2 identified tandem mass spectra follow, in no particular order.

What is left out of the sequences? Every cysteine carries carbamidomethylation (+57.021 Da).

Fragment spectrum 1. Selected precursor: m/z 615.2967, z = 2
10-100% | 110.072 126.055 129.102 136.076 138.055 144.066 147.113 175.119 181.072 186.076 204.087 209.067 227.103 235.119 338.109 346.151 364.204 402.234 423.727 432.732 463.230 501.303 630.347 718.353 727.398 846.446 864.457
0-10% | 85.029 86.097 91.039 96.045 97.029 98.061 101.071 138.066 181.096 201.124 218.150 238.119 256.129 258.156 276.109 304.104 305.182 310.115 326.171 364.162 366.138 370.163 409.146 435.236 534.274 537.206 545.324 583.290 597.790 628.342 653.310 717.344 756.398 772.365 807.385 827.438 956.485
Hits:
1. HPEVPS(O-HexNAc1Hex1)AK, probability 0.90
Precursor error: -2.8 ppm
Taxon: Canis lupus
Peaks accounted for: 110.072 [Imm-H] | 129.102 [y(1)-H2O] | 138.055 [ox HexNAc fragment] | 144.066 [ox HexNAc fragment] | 147.113 [y(1)] | 186.076 [ox HexNAc-H2O] | 201.124 [y(2)-NH3] | 204.087 [ox HexNAc] | 218.150 [y(2)] | 227.103 [int. PE] | 235.119 [b(2)] | 238.119 [int. PSA-H2O] | 256.129 [int. PSA] | 305.182 [y(3)] | 326.171 [int. PEV] | 346.151 [b(3)-H2O] | 364.162 [b(3)] | 364.204 [y(7)(2+)] | 366.138 [ox HexHexNAc] | 402.234 [y(4)] | 432.732 [Y0(2+)] | 435.236 [a(4)] | 463.230 [b(4)] | 501.303 [y(5)] | 534.274 [Y1(2+)] | 630.347 [y(6)] | 718.353 [b(7)] | 727.398 [y(7)] | 864.457 [Y0]

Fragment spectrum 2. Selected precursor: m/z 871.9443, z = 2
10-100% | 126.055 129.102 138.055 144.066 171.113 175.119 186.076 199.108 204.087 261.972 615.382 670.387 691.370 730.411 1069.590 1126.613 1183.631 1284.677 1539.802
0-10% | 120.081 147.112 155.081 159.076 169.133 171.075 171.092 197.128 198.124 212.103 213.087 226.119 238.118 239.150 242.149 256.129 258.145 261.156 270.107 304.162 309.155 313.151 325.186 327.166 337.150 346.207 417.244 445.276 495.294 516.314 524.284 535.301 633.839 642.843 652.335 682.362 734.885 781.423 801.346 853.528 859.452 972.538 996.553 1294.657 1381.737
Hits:
1. ASPTGGPLEDVVIER and O-linked sugar of composition HexNAc1 (+203.079 Da), position not fixed by the fragments, probability 0.90
Peaks accounted for: 138.055 [ox HexNAc fragment] | 144.066 [ox HexNAc fragment] | 155.081 [int. GP] | 159.076 [b(2)] | 171.113 [int. PT-CO] | 175.119 [y(1)] | 186.076 [ox HexNAc-H2O] | 199.108 [int. PT] | 204.087 [ox HexNAc] | 212.103 [int. GGP] | 238.118 [b(3)-H2O] | 256.129 [b(3)] | 304.162 [y(2)] | 313.151 [int. PTGG] | 325.186 [int. GGPL] | 417.244 [y(3)] | 516.314 [y(4)] | 535.301 [y(9)(2+)] | 615.382 [y(5)] | 633.839 [y(12)-H2O(2+)] | 642.843 [y(12)(2+)] | 682.362 [y(13)-H2O(2+)] | 691.370 [y(13)(2+)] | 730.411 [y(6)] | 734.885 [y(14)(2+)] | 859.452 [y(7)] | 972.538 [y(8)] | 1069.590 [y(9)] | 1126.613 [y(10)] | 1183.631 [y(11)] | 1284.677 [y(12)] | 1381.737 [y(13)] | 1539.802 [Y0]

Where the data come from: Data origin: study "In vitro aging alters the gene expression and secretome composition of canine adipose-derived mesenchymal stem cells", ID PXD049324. Taxonomy: Canis lupus familiaris. The study asks how in vitro aging (serial passaging) of canine adipose-derived mesenchymal stem cells changes their gene expression and secretome. Conditioned serum-free medium was collected from cells of six donors at passages 3 and 6 and analysed by LC-MS/MS proteomics. 48 h serum-free DMEM conditioned medium; TCA/deoxycholate precipitation, DTT/IAA, trypsin digestion; EASY-nLC 1200 C18 2 h gradient; Q Exactive Plus DDA top-12. Recorded for this sample: strain: adipose-derived mesenchymal stem cells; material: secretome (conditioned culture medium); health: healthy donor; medium: serum-free DMEM low glucose, 48 h; extract: TCA/deoxycholate protein precipitation, trypsin digest. The enzyme used for digestion was trypsin. Tandem mass spectra were obtained on Q Exactive Plus.